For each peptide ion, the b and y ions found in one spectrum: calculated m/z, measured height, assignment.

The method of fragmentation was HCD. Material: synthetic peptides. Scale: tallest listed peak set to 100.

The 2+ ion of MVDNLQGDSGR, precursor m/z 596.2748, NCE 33
961.433 ; intensité 100 y9 | 619.279 ; intensité 79 y6 | 491.221 ; intensité 67 y5 | 319.172 ; intensité 46 y3 | 846.406 ; intensité 34 y8
231.116 ; intensité 29 b2 | 732.363 ; intensité 28 y7 | 346.143 ; intensité 15 b3 | 1060.502 ; intensité 14 y10 | 460.186 ; intensité 12 b4
573.270 ; intensité 11 b5 | 175.119 ; intensité 9 y1 | 434.199 ; intensité 6 y4 | 232.140 ; intensité 4 y2 | 310.143 ; intensité 1 y6++
366.685 ; intensité 1 y7++

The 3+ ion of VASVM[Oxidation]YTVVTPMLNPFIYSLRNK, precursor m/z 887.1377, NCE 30
1137.641 ; intensité 100 y9 | 796.935 ; intensité 65 y13++ | 847.458 ; intensité 58 y14++ | 780.436 ; intensité 48 y6 | 896.993 ; intensité 46 y15++
1251.684 ; intensité 38 y10 | 569.324 ; intensité 33 y9++ | 1592.862 ; intensité 32 y13 | 997.051 ; intensité 31 y17++ | 1078.582 ; intensité 30 y18++
258.145 ; intensité 27 b3 | 946.527 ; intensité 24 y16++ | 171.113 ; intensité 24 b2 | 893.520 ; intensité 23 y7 | 1152.100 ; intensité 22 y19++
617.373 ; intensité 16 y5 | 1040.589 ; intensité 15 y8 | 1693.909 ; intensité 14 y14 | 1067.544 ; intensité 13 b10 | 626.346 ; intensité 13 y10++
147.113 ; intensité 10 y1

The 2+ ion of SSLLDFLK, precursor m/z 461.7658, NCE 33
635.376 ; intensité 100 y5 | 748.460 ; intensité 65 y6 | 522.292 ; intensité 53 y4 | 175.071 ; intensité 38 b2 | 407.265 ; intensité 26 y3
147.113 ; intensité 18 y1 | 835.492 ; intensité 17 y7 | 260.197 ; intensité 17 y2 | 374.734 ; intensité 5 y6++ | 288.155 ; intensité 5 b3

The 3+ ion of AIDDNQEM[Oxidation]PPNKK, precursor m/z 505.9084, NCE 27
666.298 ; intensité 100 y11++ | 583.356 ; intensité 15 y5 | 185.128 ; intensité 12 b2 | 608.785 ; intensité 10 y10++ | 551.271 ; intensité 9 y9++
722.840 ; intensité 7 y12++ | 657.284 ; intensité 5 b6 | 730.392 ; intensité 4 y6 | 859.434 ; intensité 3 y7 | 300.155 ; intensité 2 b3
147.113 ; intensité 1 y1 | 494.250 ; intensité 1 y8++ | 486.303 ; intensité 1 y4 | 292.182 ; intensité 1 y5++ | 987.493 ; intensité 1 y8
275.208 ; intensité 1 y2 | 365.699 ; intensité 1 y6++ | 430.221 ; intensité 1 y7++ | 415.182 ; intensité 1 b4 | 786.326 ; intensité 1 b7
389.251 ; intensité 1 y3